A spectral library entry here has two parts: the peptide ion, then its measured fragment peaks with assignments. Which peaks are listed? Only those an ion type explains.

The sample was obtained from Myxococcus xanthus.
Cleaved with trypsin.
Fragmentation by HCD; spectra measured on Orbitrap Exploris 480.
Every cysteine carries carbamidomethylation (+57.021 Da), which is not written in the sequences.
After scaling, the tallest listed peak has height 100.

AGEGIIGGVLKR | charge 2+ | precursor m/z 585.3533
258.109  8 = b3
284.197  1 = internal GII
287.136  1 = a4
297.120  2 = b4-H2O
300.154  4 = internal EGI
303.214  3 = y2
315.130  31 = b4
315.208  2 = y6^2
357.177  4 = internal GEGI
371.751  8 = y7^2
400.219  44 = a5
410.204  9 = b5-H2O
416.298  5 = y3
428.215  23 = b5
428.291  3 = y8^2
456.803  16 = y9^2
512.322  3 = y10-H2O^2
513.303  7 = a6
515.372  2 = y4
521.325  8 = y10^2
523.286  3 = b6-H2O
541.299  5 = b6
549.835  10 = y11^2
572.388  12 = y5
576.350  6 = p-H2O^2
612.385  2 = y6-NH3
629.410  89 = y6
725.465  2 = y7-NH3
742.494  100 = y7
754.415  1 = b9
855.578  8 = y8
912.600  18 = y9
1041.648  2 = y10
1098.666  1 = y11
Assignment confidence: 99%

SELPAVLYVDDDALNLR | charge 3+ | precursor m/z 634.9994
263.139  3 = internal YV
268.165  32 = internal PAV
277.153  7 = internal LY
282.181  4 = internal LPA
288.202  7 = y2
330.127  3 = internal VDD
330.168  12 = b3
346.089  5 = internal DDD
378.168  3 = internal YVD
381.250  21 = internal LPAV
385.219  5 = y3-NH3
402.246  19 = y3
417.125  3 = internal DDDA
427.218  3 = b4
466.225  3 = y8^2
498.251  7 = b5
515.330  22 = y4
544.315  11 = internal PAVLY
569.330  6 = a6
579.318  12 = b6-H2O
586.367  33 = y5
597.323  29 = b6
643.381  4 = internal PAVLYV
682.413  5 = a7
692.402  8 = b7-H2O
701.393  27 = y6
710.408  24 = b7
816.420  39 = y7
845.471  3 = a8
855.457  3 = b8-H2O
873.475  13 = b8
913.445  7 = y8-H2O
931.446  100 = y8
1012.507  6 = y9-H2O
1030.515  43 = y9
1193.581  24 = y10
1306.664  8 = y11
1307.663  8 = y11 M+1
Assignment confidence: 99%

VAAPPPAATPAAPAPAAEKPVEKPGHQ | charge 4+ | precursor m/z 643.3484
337.186  12 = internal AAPP
363.202  8 = internal APPP
369.177  11 = internal PAAE
434.237  18 = internal PPPAA
436.253  11 = b5
438.209  21 = y4
463.248  31 = y13^3
497.269  10 = internal PAAEK
519.279  20 = y15^3
598.986  37 = y18^3
604.347  18 = b7
675.381  21 = b8
694.371  71 = y13^2
729.896  10 = y14^2
744.735  16 = y23^3
758.413  11 = b9-H2O
769.900  8 = y15-NH3^2
777.089  18 = y24^3
777.418  32 = y24^3 M+1
778.415  100 = y15^2
813.924  26 = y16^2
849.451  9 = y17^2
849.961  13 = y17^2 M+1
891.464  42 = y8
897.978  42 = y18^2
898.481  58 = y18^2 M+1
1019.563  9 = y9
Assignment confidence: 99%

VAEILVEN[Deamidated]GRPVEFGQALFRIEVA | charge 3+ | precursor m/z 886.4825
300.155  79 = b3
314.170  14 = internal AEI
342.201  5 = internal LVE
356.217  6 = internal EIL
385.244  19 = a4
413.241  37 = b4
427.253  13 = internal AEIL
498.329  9 = a5
526.324  25 = b5
625.391  9 = b6
734.421  10 = y6
847.512  10 = y7
894.993  41 = y16^2
895.491  50 = y16^2 M+1
918.544  9 = y8
952.506  44 = y17^2
1008.025  7 = y18-H2O^2
1008.523  12 = y18-NH3^2
1017.028  89 = y18^2
1066.567  100 = y19^2
1103.628  7 = y10
1114.110  9 = b20^2
1114.594  7 = y20-NH3^2
1123.109  88 = y20^2
1179.647  25 = b11
1235.162  13 = b22^2
1244.174  14 = y22^2
1250.683  6 = y11
1279.678  10 = y23^2
1575.864  6 = y14
Assignment confidence: 90%

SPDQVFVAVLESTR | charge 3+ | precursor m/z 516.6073
341.145  11 = internal PDQ
363.199  40 = y3
428.178  9 = b4
440.214  11 = internal PDQV
492.240  83 = y4
527.249  20 = b5
605.324  100 = y5
674.313  35 = b6
704.392  24 = y6
773.383  19 = b7
775.426  28 = y7
844.426  29 = b8
Assignment confidence: 99%

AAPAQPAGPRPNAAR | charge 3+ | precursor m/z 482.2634
297.156  29 = internal PAQ
317.191  8 = y3
419.736  4 = y8^2
434.906  52 = y13^3
435.237  70 = y13^3 M+1
455.253  5 = y9^2
495.268  6 = y10-NH3^2
503.781  100 = y10^2
528.286  2 = y5
567.810  42 = y11^2
594.814  3 = y12-NH3^2
603.328  54 = y12^2
651.855  59 = y13^2
989.520  3 = y10-NH3
Assignment confidence: 99%